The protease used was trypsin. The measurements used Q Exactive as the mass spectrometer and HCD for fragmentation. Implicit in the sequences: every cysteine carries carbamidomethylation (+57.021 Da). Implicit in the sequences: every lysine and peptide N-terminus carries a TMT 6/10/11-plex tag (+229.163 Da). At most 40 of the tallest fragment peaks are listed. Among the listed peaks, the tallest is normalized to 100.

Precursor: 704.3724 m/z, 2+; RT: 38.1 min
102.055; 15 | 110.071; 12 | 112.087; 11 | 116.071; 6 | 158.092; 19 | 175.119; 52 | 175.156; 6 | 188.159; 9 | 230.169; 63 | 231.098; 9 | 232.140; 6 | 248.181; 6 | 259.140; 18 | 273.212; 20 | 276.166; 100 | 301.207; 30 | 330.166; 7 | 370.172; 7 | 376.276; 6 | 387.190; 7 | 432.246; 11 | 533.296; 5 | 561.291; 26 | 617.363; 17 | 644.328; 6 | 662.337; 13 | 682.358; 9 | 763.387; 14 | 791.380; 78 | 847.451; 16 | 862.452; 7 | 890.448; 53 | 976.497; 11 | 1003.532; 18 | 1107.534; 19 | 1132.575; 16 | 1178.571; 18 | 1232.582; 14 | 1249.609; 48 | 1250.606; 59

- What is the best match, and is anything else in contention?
  AMETEVLETR
Confidence: 0.99

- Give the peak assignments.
  175.119  y1
276.166  y2
617.363  y5
847.451  y7
976.497  y8
1107.534  y9
301.207  b1
432.246  b2
561.291  b3
662.337  b4
791.380  b5
890.448  b6
1003.532  b7
1132.575  b8
158.092  y1-NH3
259.140  y2-NH3
644.328  b4-H2O
273.212  a1
533.296  a3
763.387  a5
862.452  a6
231.098  ET internal
330.166  TEV internal
102.055  imm E
112.087  imm R-NH3
230.169  tag ion

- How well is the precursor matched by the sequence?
  From the calculated m/z, 704.3712, an error of +1.7 ppm follows.